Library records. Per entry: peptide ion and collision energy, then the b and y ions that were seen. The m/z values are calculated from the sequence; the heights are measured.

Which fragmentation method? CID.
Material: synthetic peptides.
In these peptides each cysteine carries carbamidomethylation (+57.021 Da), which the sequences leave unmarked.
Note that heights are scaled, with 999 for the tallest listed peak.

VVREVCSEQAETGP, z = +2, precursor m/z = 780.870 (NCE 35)
274.140	125 y3;
355.245	54 b3;
403.182	53 y4;
474.219	87 y5;
484.288	38 b4;
544.264	25 b9(2+);
579.782	30 b10(2+);
583.356	261 b5;
602.278	120 y6;
644.304	138 b11(2+);
681.801	52 y12(2+);
694.827	827 b12(2+);
723.338	999 b13(2+);
731.321	49 y7;
731.336	49 y13(2+);
743.387	222 b6;
818.353	76 y8;
830.419	111 b7;
959.461	228 b8;
978.383	148 y9;
1077.452	24 y10;
1087.520	334 b9;
1158.557	306 b10;
1206.494	45 y11;
1287.600	624 b11;
1362.595	16 y12;
1388.647	303 b12;
1445.669	100 b13

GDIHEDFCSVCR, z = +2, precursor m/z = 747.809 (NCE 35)
286.140	2 b3;
335.150	33 y2;
407.672	1 b7(2+);
423.199	98 b4;
434.218	14 y3;
472.192	2 y7(2+);
521.250	64 y4;
531.203	3 b9(2+);
536.713	9 y8(2+);
552.241	103 b5;
605.242	226 y9(2+);
660.753	4 b11(2+);
661.784	999 y10(2+);
667.268	81 b6;
681.281	97 y5;
719.298	10 y11(2+);
814.337	50 b7;
828.349	128 y6;
943.376	236 y7;
974.367	36 b8;
1061.399	11 b9;
1072.419	310 y8;
1160.468	19 b10;
1209.478	24 y9;
1320.498	13 b11;
1322.562	8 y10

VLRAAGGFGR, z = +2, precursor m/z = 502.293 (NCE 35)
175.119	84 y1;
213.160	61 b2;
232.140	22 y2;
256.171	12 b5(2+);
313.193	3 b7(2+);
318.167	6 y7(2+);
369.261	189 b3;
379.209	29 y3;
396.217	113 y8(2+);
415.238	37 b9(2+);
436.230	59 y4;
440.298	65 b4;
452.759	69 y9(2+);
493.252	999 y5;
511.335	42 b5;
564.289	234 y6;
568.357	48 b6;
625.378	106 b7;
635.326	554 y7;
772.446	180 b8;
791.427	13 y8;
829.468	202 b9

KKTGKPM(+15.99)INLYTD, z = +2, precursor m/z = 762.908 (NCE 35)
235.092	28 y2;
257.197	45 b2;
358.245	43 b3;
394.228	3 b7(2+);
398.156	47 y3;
415.266	62 b4;
507.792	29 b9(2+);
511.240	16 y4;
543.361	363 b5;
555.779	45 y9(2+);
564.334	171 b10(2+);
584.289	11 y10(2+);
625.283	43 y5;
640.414	63 b6;
645.866	999 b11(2+);
696.389	606 b12(2+);
698.861	239 y12(2+);
738.367	18 y6;
787.449	32 b7;
885.402	8 y7;
900.534	127 b8;
982.455	350 y8;
1014.576	80 b9;
1110.550	30 y9;
1127.661	121 b10;
1167.571	60 y10;
1268.619	184 y11;
1290.724	41 b11;
1396.714	32 y12

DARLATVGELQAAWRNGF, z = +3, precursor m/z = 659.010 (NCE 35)
187.071	4 b2;
223.108	67 y2;
247.130	5 y4(2+);
264.150	9 b5(2+);
337.151	104 y3;
340.169	28 y5(2+);
343.172	35 b3;
364.208	94 b7(2+);
411.206	44 y7(2+);
456.257	34 b4;
457.241	64 b9(2+);
475.236	128 y8(2+);
493.252	921 y4;
513.783	476 b10(2+);
527.294	151 b5;
531.778	77 y9(2+);
577.812	326 b11(2+);
596.299	212 y10(2+);
613.330	925 b12(2+);
624.810	176 y11(2+);
628.341	399 b6;
648.849	308 b13(2+);
674.344	75 y12(2+);
679.331	358 y5;
724.868	111 y13(2+);
727.410	197 b7;
741.889	435 b14(2+);
750.368	286 y6;
760.386	72 y14(2+);
784.431	84 b8;
819.939	999 b15(2+);
821.405	268 y7;
876.961	311 b16(2+);
894.979	64 y16(2+);
905.471	806 b17(2+);
913.474	151 b9;
930.497	53 y17(2+);
949.464	57 y8;
1026.558	45 b10;
1062.548	11 y9;
1154.616	27 b11;
1191.591	4 y10;
1225.654	6 b12;
1296.691	13 b13;
1519.765	2 y14

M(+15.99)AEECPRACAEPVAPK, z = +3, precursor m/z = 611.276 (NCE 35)
219.080	68 b2;
244.166	36 y2;
256.166	15 y5(2+);
315.203	14 y3;
320.687	5 y6(2+);
348.122	82 b3;
356.205	7 y7(2+);
414.271	14 y4;
436.221	7 y8(2+);
445.678	5 b7(2+);
477.165	36 b4;
481.197	25 b8(2+);
511.324	113 y5;
549.790	55 y10(2+);
596.731	166 b10(2+);
598.316	569 y11(2+);
637.196	28 b5;
640.366	18 y6;
661.252	49 b11(2+);
678.332	308 y12(2+);
709.779	16 b12(2+);
711.404	37 y7;
734.248	55 b6;
742.853	679 y13(2+);
759.313	59 b13(2+);
794.831	76 b14(2+);
807.374	999 y14(2+);
842.893	311 y15(2+);
843.358	311 b15(2+);
871.434	20 y8;
942.471	5 y9;
961.387	10 b8;
1321.497	4 b11;
1517.618	1 b13

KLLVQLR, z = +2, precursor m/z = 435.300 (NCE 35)
175.119	25 y1;
242.186	79 b2;
258.169	1 y4(2+);
288.203	32 y2;
291.702	1 b5(2+);
314.711	7 y5(2+);
348.244	1 b6(2+);
355.270	53 b3;
371.253	9 y6(2+);
416.262	148 y3;
454.339	48 b4;
515.330	297 y4;
582.397	10 b5;
628.414	999 y5;
695.481	28 b6;
741.498	847 y6

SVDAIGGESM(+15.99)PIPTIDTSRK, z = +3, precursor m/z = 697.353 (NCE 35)
246.150	24 y4(2+);
302.135	61 b3;
303.214	37 y2;
303.664	37 y5(2+);
360.206	12 y6(2+);
373.172	169 b4;
390.246	12 y3;
459.256	127 y8(2+);
486.256	113 b5;
491.294	53 y4;
543.277	45 b6;
564.325	74 y10(2+);
600.299	41 b7;
606.321	106 y5;
637.842	76 y11(2+);
681.358	284 y12(2+);
719.405	39 y6;
729.341	55 b8;
745.880	63 y13(2+);
774.390	254 y14(2+);
802.901	999 y15(2+);
816.373	48 b9;
820.452	38 y7;
859.443	291 y16(2+);
894.962	97 y17(2+);
917.505	22 y8;
952.475	417 y18(2+);
963.409	43 b10;
972.473	80 b19(2+);
1002.009	16 y19(2+);
1030.589	14 y9;
1060.462	42 b11;
1127.642	16 y10;
1173.546	16 b12;
1274.677	2 y11

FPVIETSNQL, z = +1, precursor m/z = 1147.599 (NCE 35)
344.197	28 b3;
457.281	36 b4;
461.235	26 y4;
562.283	79 y5;
586.324	304 b5;
687.371	207 b6;
691.326	141 y6;
774.403	95 b7;
804.410	160 y7;
888.446	278 b8;
903.478	25 y8;
1000.531	35 y9;
1016.505	999 b9

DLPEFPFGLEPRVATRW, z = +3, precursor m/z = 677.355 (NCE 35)
205.097	9 y1;
229.118	31 b2;
267.145	1 y4(2+);
326.171	12 b3;
361.198	4 y2;
443.256	50 y7(2+);
455.214	27 b4;
462.246	4 y3;
507.778	49 y8(2+);
533.283	9 y4;
564.320	26 y9(2+);
592.830	16 y10(2+);
632.352	10 y5;
666.365	38 y11(2+);
699.335	7 b6;
714.891	666 y12(2+);
749.390	6 b13(2+);
788.425	316 y13(2+);
788.453	316 y6;
835.433	25 b15(2+);
846.403	3 b7;
852.946	142 y14(2+);
885.505	12 y7;
901.473	999 y15(2+);
903.425	25 b8;
913.483	41 b16(2+);
958.015	3 y16(2+);
1016.509	6 b9;
1127.632	3 y9;
1145.551	7 b10

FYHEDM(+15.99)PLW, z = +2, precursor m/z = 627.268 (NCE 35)
205.097	159 y1;
289.124	1 b4(2+);
311.139	12 b2;
318.181	37 y2;
415.234	211 y3;
420.155	8 b6(2+);
448.198	12 b3;
468.681	190 b7(2+);
472.203	22 y7(2+);
525.224	999 b8(2+);
562.269	36 y4;
577.241	25 b4;
677.296	13 y5;
692.267	35 b5;
806.339	5 y6;
839.303	315 b6;
936.356	37 b7;
943.398	23 y7;
1049.440	608 b8

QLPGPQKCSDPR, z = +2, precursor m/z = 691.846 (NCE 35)
242.150	5 b2;
272.172	999 y2;
339.203	3 b3;
375.219	1 b7(2+);
396.224	1 b4;
474.231	4 y4;
493.277	5 b5;
494.237	3 y8(2+);
522.748	2 y9(2+);
556.264	4 b10(2+);
571.275	275 y10(2+);
604.790	34 b11(2+);
621.336	7 b6;
627.817	131 y11(2+);
634.261	38 y5;
762.356	6 y6;
909.461	3 b8;
987.468	7 y8;
996.493	2 b9;
1044.489	8 y9;
1111.520	889 b10;
1141.542	75 y10;
1208.573	7 b11;
1254.626	6 y11